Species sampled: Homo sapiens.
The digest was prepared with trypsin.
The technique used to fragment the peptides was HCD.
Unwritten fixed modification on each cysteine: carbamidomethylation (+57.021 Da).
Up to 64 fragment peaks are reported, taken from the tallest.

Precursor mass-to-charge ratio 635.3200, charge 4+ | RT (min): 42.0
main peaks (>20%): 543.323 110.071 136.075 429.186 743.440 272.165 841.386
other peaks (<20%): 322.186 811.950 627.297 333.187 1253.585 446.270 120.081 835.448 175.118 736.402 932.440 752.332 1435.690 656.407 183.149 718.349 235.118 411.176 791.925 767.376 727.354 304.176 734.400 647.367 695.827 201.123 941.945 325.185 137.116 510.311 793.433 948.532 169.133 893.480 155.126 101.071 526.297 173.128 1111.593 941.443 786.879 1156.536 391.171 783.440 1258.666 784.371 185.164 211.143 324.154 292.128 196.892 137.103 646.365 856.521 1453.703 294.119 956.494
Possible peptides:
1) YQHPPEYGAARPAQDISLPLSAR with an M+1 precursor | 0.90
Modified residues: none
Formula: C113H173N33O34
Intensity explained: 66%
Protein: Angiomotin (AMOT, Q4VCS5)
Residues: 281-303
Protein's organism: Homo sapiens
Ions assigned:
101.07: Imm-Q
110.07: Imm-H
136.08: Imm-Y
173.13: int IS-CO
175.12: y1
183.15: int LP-CO
201.12: int IS
211.14: int LP
235.12: int HP
272.17: y5++
292.13: b2
324.15: int PPE
333.19: y3
411.18: b3-H2O
429.19: b3
446.27: y4
526.30: y5-NH3
543.32: y5
656.41: y6
743.44: y7
752.33: b6
783.44: y15++
811.95: y16++
841.39: b15++
856.52: y8
893.48: y17++
932.44: b17-H2O++
941.44: b17++
941.95: b17++ isotope